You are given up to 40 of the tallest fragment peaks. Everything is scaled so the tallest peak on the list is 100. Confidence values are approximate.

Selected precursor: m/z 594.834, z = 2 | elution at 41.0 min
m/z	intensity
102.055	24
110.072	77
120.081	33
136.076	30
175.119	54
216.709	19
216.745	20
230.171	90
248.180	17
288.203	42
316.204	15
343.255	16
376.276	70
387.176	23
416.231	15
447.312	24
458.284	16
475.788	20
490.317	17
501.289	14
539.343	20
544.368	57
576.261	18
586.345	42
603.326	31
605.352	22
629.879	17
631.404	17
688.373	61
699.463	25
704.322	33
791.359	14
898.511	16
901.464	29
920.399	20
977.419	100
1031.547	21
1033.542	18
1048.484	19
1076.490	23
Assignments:
ion	m/z
y1 +R	175.12
y2 +L	288.20
y4 +WE	603.33
b1 +(+229.16)-L	343.26
b3 +QD	586.35
b5 +WE	901.46
imm E	102.06
intact tag	230.17
First choice: (+229.16)-LQDWELR
Confidence in the match: strong
Mods: a TMT 6/10/11-plex tag on the N-terminus | Molecular formula: C51[13C]4H86N13[15N]O15 | Monoisotopic mass: 1187.6502 Da | Matched intensity: 26% | Bonds covered: 4 of 6 | From protein: Tyrosine-protein kinase Fer (Fer, P09760) | Species: Rattus norvegicus | Observed mass: 1187.653 Da

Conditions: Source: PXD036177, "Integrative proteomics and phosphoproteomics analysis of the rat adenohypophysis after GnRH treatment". In terms of species, the sample is from Rattus norvegicus. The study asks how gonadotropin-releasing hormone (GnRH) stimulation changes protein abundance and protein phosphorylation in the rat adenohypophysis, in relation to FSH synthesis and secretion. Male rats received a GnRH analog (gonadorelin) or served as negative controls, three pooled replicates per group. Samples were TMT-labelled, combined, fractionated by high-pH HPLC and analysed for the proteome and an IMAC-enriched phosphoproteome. The sample: material: adenohypophysis; multiplexed conditions: negative control and GnRH (gonadorelin) treated. Digestion: trypsin. These are HCD spectra acquired on Q Exactive HF.